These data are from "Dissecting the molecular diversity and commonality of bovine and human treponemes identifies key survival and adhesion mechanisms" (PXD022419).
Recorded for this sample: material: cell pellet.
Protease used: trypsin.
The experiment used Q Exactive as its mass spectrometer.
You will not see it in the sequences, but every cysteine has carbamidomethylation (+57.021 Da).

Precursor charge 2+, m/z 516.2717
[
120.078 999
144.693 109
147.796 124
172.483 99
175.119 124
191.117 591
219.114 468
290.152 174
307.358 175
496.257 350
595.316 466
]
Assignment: AFAFVSFSR (0.99)
Monoisotopic mass: 1030.5236 Da
Mass error: +5.1 ppm
Backbone bonds with an ion: 5 of 8
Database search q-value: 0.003
Observed mass: 1030.529 Da
What each peak is:
[
120.078 999 (unassigned)
144.693 109 (unassigned)
147.796 124 (unassigned)
172.483 99 (unassigned)
175.119 124 (y(1)+)
191.117 591 (a(2)+)
219.114 468 (b(2)+)
290.152 174 (b(3)+)
307.358 175 (unassigned)
496.257 350 (y(4)+)
595.316 466 (y(5)+)
]